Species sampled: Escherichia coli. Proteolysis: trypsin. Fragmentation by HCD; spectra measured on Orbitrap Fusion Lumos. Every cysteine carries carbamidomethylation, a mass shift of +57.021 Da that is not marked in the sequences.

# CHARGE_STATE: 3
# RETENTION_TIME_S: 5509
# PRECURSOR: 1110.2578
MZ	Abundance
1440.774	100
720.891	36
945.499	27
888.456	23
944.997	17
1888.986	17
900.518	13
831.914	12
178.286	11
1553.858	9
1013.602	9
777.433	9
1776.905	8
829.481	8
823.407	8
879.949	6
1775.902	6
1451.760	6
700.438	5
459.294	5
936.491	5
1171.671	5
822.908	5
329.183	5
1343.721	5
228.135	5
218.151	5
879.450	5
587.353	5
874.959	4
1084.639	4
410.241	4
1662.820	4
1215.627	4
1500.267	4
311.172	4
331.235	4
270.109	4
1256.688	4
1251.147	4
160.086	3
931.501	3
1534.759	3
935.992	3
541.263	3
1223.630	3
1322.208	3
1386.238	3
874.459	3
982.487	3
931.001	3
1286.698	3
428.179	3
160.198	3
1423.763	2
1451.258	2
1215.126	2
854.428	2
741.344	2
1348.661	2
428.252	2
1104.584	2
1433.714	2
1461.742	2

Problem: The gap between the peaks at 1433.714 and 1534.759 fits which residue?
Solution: With a residue mass of 101.048, threonine (T) matches the gap of 101.045.

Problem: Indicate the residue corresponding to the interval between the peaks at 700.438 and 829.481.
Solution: The step is 129.043; glutamate (E) has residue mass 129.043 and matches it.

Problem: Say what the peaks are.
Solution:
218.151  y2
228.135  b2
270.109  PGD internal
311.172  b3-18
329.183  b3
331.235  y3
410.241  b4-18
428.179  PGDSA internal
428.252  b4
459.294  y5
541.263  PGDSAL internal
587.353  y6
700.438  y7
720.891  y15^2
777.433  y16^2
822.908  b14-18^2
823.407  b14-17^2
829.481  y8
831.914  b14^2
879.450  b15-18^2
879.949  b15-17^2
888.456  b15^2
900.518  y9
935.992  b16-18^2
936.491  b16-17^2
944.997  b16^2
945.499  b16^2+i
1013.602  y10
1084.639  y11
1104.584  prec-17^3
1171.671  y12
1215.126  b22^2
1215.627  b22^2+i
1286.698  y13
1343.721  y14
1433.714  b12
1440.774  y15
1451.258  y27^2
1451.760  y27^2+i
1534.759  b13
1553.858  y16
1662.820  b14
1775.902  b15
1776.905  b15+i
1888.986  b16

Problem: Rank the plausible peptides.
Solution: INTVMQMAFFHLTQILPGDSALAELQGAIAK
Estimated probability: 0.99

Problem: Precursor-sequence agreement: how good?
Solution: From the calculated m/z, 1110.2526, an error of +4.7 ppm follows.

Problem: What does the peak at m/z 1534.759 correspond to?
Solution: That's b13 at m/z 1534.759, in other words the first 13 residues (INTVMQMAFFHLT), charge 1+.

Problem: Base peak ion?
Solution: The peak at m/z 1440.774 belongs to y15, i.e. the last 15 residues (PGDSALAELQGAIAK), charge 1+.

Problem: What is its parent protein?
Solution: Probable pyruvate-flavodoxin oxidoreductase (ydbK, P52647), residues 558 to 588.